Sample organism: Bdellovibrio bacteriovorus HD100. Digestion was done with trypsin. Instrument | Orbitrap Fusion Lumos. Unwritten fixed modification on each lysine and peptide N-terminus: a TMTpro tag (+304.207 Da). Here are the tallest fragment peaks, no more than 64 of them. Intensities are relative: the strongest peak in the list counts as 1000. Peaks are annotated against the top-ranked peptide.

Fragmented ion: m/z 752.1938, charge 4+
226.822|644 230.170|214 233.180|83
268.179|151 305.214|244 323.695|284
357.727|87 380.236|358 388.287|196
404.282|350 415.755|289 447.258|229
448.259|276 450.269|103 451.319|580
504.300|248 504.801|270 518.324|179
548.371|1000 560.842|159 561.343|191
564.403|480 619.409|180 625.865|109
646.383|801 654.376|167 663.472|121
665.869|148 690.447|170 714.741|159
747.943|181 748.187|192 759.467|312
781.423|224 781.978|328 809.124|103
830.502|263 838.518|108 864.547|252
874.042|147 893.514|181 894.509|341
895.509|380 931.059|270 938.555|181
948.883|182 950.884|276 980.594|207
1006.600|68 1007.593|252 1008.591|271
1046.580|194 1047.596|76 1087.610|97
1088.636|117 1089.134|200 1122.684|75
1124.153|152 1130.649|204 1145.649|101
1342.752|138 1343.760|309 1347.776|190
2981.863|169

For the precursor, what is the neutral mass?
Mass (neutral) 3004.746 Da, computed as (m/z − 1.00728) × 4.

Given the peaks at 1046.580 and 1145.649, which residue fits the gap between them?
The separation is 99.069, consistent with valine (V) at residue mass 99.068.

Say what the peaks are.
451.319  y_1 +K
564.403  y_2 +L
663.472  y_3 +V
864.547  y_5 +NS
1130.649  y_7 +HE
781.978  y_8(2+) +K
838.518  y_9(2+) +L
874.042  y_10(2+) +A
931.059  y_11(2+) +N
980.594  y_12(2+) +V
1088.636  y_14(2+) +SE
1124.153  y_15(2+) +A
404.282  b_1 +V
518.324  b_2 +N
646.383  b_3 +Q
759.467  b_4 +L
830.502  b_5 +A
1046.580  b_7 +SE
1145.649  b_8 +V
938.555  b_12(2+)
714.741  b_14(3+) +HE
747.943  p-NH3(4+)
305.214  intact tag
748.187  p-NH3(4+) iso1
1089.134  y_14(2+) iso1

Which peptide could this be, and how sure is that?
VNQLASEVNALKHENSVLK
Probability correct: 99%

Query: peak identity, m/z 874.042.
m/z 874.042 corresponds to y_10(2+), i.e. the last 10 residues (ALKHENSVLK), charge 2+.